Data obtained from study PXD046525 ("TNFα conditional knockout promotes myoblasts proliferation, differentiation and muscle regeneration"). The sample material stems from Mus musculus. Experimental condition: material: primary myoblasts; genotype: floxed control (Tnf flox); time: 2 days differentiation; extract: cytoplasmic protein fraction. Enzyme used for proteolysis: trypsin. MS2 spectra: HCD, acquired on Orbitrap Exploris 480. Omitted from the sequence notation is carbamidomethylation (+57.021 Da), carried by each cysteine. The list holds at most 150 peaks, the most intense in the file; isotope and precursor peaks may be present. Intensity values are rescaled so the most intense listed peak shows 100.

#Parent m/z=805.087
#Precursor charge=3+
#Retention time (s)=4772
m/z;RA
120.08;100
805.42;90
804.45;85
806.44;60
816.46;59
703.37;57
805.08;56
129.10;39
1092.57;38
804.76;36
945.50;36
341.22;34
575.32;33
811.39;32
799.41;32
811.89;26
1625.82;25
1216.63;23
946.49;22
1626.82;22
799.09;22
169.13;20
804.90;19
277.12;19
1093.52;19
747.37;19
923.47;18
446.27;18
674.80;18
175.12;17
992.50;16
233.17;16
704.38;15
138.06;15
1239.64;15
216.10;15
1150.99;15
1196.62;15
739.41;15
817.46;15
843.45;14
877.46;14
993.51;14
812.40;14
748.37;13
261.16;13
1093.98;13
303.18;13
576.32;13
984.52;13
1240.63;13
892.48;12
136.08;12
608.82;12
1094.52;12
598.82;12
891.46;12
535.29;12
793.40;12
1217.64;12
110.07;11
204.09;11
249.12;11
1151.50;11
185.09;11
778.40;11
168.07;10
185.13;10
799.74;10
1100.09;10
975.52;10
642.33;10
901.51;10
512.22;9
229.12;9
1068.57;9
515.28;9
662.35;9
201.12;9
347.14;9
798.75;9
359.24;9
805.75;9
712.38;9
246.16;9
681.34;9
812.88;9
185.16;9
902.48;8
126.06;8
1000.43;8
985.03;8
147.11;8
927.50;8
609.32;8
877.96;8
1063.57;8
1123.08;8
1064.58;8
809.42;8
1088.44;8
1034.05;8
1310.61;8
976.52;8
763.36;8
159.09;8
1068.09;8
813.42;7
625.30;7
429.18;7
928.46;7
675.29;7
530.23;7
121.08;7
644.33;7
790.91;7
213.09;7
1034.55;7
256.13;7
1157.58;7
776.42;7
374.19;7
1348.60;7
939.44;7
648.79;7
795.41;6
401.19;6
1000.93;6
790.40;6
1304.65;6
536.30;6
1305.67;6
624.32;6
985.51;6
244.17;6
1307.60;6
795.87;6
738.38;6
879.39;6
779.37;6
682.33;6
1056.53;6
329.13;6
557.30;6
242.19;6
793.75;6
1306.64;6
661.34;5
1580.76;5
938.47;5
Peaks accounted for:
120.08 → Imm-F
121.08 → Imm-F iso1
175.12 → y(1)+
216.10 → b(2)+
246.16 → y(2)+
329.13 → b(3)-H2O+
347.14 → b(3)+
359.24 → y(3)+
429.18 → b(4)-NH3+
446.27 → y(4)+
530.23 → b(5)-NH3+
557.30 → y(5)-H2O+
575.32 → y(5)+
576.32 → y(5)+ iso1
642.33 → b(6)-H2O+
661.34 → b(12)++
703.37 → y(6)+
704.38 → y(6)+ iso1
790.40 → b(14)-H2O++
790.91 → b(14)-H2O++ iso1
799.09 → p-H2O+++
799.41 → p-H2O+++ iso1
799.74 → p-H2O+++ iso2
813.42 → y(14)++
816.46 → y(7)+
817.46 → y(7)+ iso1
877.46 → y(15)++
877.96 → y(15)++ iso1
927.50 → y(8)-H2O+
945.50 → y(8)+
975.52 → y(17)-H2O++
984.52 → y(17)++
1034.05 → y(18)++
1034.55 → y(18)++ iso1
1056.53 → b(10)-NH3+
1092.57 → y(9)+
1157.58 → b(11)-NH3+
1239.64 → y(10)+
1304.65 → b(12)-NH3+
1580.76 → b(14)-NH3+
1625.82 → y(14)+
1626.82 → y(14)+ iso1
Rank 1: QSMVTLKPSTTFFELQESIAR
Confidence in the match: 0.99
Modifications: none
Molecular formula: C107H173N27O34S
Calculated monoisotopic mass: 2412.2359 Da
Share of listed intensity explained: 33%
Source protein: Deubiquitinating protein VCPIP1 (Vcpip1, Q8CDG3)
Protein positions: 785-805
Protein's organism: Mus musculus
Order not fixed by the main ion series: Q1-S2, T5-L6, P8-T11